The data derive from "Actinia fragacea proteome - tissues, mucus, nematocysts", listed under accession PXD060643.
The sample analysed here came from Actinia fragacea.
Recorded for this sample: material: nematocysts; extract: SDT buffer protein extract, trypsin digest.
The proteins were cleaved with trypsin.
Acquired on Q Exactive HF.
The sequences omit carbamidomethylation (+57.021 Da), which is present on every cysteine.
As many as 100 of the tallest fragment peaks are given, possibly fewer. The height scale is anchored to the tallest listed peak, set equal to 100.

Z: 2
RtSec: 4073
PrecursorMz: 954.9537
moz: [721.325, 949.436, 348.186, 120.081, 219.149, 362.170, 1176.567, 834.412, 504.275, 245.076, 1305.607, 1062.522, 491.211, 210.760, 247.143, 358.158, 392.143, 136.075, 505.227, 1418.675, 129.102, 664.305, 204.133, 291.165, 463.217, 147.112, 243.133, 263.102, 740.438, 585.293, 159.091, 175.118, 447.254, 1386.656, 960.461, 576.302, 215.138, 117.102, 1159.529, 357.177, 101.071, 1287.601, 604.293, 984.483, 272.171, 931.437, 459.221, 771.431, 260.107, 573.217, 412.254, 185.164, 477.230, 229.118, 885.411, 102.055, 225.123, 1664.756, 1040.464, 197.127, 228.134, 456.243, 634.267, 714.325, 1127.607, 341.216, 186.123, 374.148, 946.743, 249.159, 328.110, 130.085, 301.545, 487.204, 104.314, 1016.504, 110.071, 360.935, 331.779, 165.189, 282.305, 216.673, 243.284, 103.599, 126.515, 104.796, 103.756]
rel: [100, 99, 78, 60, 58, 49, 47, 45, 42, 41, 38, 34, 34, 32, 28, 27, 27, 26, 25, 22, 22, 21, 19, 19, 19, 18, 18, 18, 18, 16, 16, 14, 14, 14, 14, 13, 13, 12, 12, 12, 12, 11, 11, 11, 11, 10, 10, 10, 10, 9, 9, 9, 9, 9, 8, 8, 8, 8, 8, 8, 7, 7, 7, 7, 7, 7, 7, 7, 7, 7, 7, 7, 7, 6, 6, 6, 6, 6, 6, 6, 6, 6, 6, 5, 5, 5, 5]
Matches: {"VFDELENLDLGCGVGSGK": "high"}
Modifications: only the fixed ones
Formula: C81H129N21O30S
Error: -0.3 ppm
Cleavages seen: 16 of 17
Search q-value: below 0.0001
Order not shown by the fragments: V1-F2
Peak identities: y1 at 147.112, y2 at 204.133, y3 at 291.165, y4 at 348.186, y5 at 447.254, y6 at 504.275, y7 at 664.305, y8 at 721.325, y9 at 834.412, y10 at 949.436, y11 at 1062.522, y12 at 1176.567, y13 at 1305.607, y14 at 1418.675, b2 at 247.143, b3 at 362.170, b4 at 491.211, b5 at 604.293, b8 at 960.461, y1-18 at 129.102, y1-17 at 130.085, y2-18 at 186.123, y12-17 at 1159.529, y13-18 at 1287.601, a2 at 219.149, a4 at 463.217, a5 at 576.302, int(EL-28) at 215.138, int(EL-18) at 225.123, int(NL) at 228.134, int(LD) at 229.118, int(EL) at 243.133, int(DE) at 245.076, int(FD) at 263.102, int(LEN) at 357.177, int(DEL) at 358.158, int(GCGV) at 374.148, int(FDE) at 392.143, int(NLDL) at 456.243, int(DELE) at 487.204, int(FDEL) at 505.227, imm E at 102.055, imm F at 120.081